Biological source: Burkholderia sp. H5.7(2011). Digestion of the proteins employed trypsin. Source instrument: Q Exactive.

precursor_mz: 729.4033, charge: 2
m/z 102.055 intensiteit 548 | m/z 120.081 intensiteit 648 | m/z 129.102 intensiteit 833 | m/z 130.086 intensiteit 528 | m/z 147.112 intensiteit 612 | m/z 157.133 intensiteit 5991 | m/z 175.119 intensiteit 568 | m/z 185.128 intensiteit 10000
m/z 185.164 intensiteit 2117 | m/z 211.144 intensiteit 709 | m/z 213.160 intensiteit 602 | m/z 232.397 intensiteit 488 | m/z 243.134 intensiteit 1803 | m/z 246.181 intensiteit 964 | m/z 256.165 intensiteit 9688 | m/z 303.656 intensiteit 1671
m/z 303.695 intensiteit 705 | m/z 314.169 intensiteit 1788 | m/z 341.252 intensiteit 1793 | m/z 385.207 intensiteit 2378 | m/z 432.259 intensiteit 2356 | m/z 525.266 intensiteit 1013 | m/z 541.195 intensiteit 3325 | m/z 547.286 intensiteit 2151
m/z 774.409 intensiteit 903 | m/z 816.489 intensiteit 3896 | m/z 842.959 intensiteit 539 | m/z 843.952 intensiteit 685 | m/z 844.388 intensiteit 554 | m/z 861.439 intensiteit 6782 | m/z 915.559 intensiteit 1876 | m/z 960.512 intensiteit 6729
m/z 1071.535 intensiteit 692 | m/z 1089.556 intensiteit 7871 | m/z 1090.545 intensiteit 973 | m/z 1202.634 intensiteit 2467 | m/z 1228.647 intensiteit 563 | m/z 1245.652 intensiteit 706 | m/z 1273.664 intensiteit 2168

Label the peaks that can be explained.
147.112 = y1 +K; 246.181 = y2 +V; 432.259 = y3 +W; 547.286 = y4 +D; 774.409 = y6 +NL; 861.439 = y7 +S; 960.512 = y8 +V; 1089.556 = y9 +E; 1202.634 = y10 +L; 1273.664 = y11 +A; 185.128 = b2 +LA; 256.165 = b3 +A; 129.102 = y1-H2O; 130.086 = y1-NH3; 1071.535 = y9-H2O; 157.133 = a2; 243.134 = int LE; 314.169 = int ALE; 385.207 = int AALE; 102.055 = E immonium

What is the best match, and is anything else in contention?
- LAALEVSNLDWVK (confident, 99%)

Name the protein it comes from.
Chromosome partition protein Smc (smc, Q8VVA2, Burkholderia cepacia), residues 546 to 558 (shared; other genes: 2).

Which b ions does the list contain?
b2 and b3.